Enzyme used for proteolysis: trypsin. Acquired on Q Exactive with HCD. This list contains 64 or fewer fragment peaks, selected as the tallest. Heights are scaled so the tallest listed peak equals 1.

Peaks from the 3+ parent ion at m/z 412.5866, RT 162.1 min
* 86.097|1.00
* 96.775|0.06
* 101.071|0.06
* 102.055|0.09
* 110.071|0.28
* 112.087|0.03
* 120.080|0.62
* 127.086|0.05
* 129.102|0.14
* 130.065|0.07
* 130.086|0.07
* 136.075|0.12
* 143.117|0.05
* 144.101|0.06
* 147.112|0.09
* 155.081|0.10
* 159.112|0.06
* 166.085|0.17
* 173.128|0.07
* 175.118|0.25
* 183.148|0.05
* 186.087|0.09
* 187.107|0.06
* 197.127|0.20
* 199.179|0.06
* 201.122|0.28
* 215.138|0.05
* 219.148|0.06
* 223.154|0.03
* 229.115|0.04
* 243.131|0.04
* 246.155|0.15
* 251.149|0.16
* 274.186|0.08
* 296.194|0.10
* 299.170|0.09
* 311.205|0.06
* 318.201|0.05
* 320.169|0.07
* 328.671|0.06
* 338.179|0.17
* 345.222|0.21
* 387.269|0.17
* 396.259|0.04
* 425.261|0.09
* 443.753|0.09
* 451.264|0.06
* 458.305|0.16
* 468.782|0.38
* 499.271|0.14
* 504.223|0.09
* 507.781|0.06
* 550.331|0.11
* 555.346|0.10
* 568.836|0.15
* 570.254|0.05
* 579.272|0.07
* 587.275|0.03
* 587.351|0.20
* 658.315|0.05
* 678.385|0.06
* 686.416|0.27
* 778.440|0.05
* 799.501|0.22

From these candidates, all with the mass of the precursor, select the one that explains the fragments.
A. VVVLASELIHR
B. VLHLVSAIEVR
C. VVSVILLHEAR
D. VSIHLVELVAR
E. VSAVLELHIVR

Option D: VSIHLVELVAR. Count the b and y ions that match: 3 for A, 4 for B, 3 for C, 12 for D and 5 for E.

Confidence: 99%
Peak annotations:
immonium L/I	86.097
immonium E	102.055
immonium H	110.071
immonium R-NH3	112.087
a2	159.112
int SI-CO	173.128
y1	175.118
b2	187.107
int SI	201.122
int EL-CO	215.138
int IH-CO	223.154
int VE	229.115
int EL	243.131
y2	246.155
int IH	251.149
int SIH-H2O	320.169
int SIH	338.179
y3	345.222
int SIHL	451.264
y4	458.305
y8^2+	468.782
b5	550.331
y10^2+	568.836
y5	587.351
y6	686.416
b7	778.440
y7	799.501